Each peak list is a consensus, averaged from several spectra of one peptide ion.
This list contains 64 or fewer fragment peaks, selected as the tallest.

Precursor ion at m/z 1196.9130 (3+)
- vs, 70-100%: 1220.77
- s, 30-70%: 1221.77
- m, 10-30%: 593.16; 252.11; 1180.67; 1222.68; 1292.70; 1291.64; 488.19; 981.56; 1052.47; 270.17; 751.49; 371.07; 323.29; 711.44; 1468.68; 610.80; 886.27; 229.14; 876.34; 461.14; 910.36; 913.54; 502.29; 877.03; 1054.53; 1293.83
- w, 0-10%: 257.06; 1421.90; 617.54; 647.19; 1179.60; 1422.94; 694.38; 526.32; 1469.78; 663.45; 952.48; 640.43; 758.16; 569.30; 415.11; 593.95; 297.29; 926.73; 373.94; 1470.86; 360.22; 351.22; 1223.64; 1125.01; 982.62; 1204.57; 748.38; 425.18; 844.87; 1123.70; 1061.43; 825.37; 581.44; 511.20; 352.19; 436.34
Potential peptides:
  AAPMMQQPAQSN(deam)AAAPATVPSM(ox)EAPAAAEISGHIVR | highly likely, 90%
Mods: deamidation on N12 and oxidation on M22; Chemical formula: C151H246N44O51S3; Intensity explained: 39%; Protein: Biotin carboxyl carrier protein of acetyl-CoA carboxylase (accB, P0ABD8); Location: 49-84; Species: Escherichia coli; Order not fixed by the main ion series: A1-M4, P8-Q10, S11-V19, P20-E23, E29-S31, G32-R36
Marked peaks: 257.06 y2-NH3, 371.07 b4, 502.29 b5, 581.44 y5, 610.80 y12 2+, 758.16 b7, 876.34 y17 2+, 910.36 y8, 981.56 y9, 982.62 y9 iso1, 1052.47 y10, 1054.53 b10, 1123.70 y11, 1220.77 y12, 1221.77 y12 iso1, 1291.64 y13

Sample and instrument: The analysed material came from Escherichia coli. Ions fragmented via HCD. Fragments were measured at unit resolution, so match them within 0.5 m/z.